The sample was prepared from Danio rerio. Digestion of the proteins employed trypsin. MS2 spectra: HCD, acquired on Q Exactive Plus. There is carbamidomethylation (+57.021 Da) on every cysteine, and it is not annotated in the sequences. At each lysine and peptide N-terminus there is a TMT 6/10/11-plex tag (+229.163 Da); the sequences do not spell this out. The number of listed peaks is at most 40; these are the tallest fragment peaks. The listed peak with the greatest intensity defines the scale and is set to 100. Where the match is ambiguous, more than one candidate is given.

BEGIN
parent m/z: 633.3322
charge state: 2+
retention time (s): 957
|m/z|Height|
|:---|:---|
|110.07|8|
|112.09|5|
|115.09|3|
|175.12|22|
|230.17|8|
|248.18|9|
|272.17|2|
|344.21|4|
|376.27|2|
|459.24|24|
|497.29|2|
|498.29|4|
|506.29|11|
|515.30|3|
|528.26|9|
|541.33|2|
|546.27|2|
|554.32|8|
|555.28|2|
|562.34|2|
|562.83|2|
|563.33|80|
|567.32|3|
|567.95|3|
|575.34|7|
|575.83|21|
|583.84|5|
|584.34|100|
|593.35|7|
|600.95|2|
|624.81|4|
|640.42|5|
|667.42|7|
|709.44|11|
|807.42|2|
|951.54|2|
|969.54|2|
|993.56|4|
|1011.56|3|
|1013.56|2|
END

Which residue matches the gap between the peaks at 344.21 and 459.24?
Gap: 115.03 | Match: aspartate (D) | Residue mass: 115.03

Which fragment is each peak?
175.12 (y1), 640.42 (y5), 807.42 (y6), 344.21 (b1), 459.24 (b2), 546.27 (b7++), 709.44 (y6-H3PO4), 528.26 (b3-H3PO4), 993.56 (b7-H3PO4), 497.29 (b7-H3PO4++), 584.34 (precursor-H3PO4++), 624.81 (precursor-NH3++), 112.09 (imm(R-NH3)), 230.17 (cleaved tag)

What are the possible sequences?
NDS(ph)PVLRR [0.98]

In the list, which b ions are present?
b1, b2 and b7.

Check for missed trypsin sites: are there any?
1; cleavage was missed after R7.

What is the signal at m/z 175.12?
Ion: y1. m/z: 175.12. Corresponds to the last residue (R), charge 1+.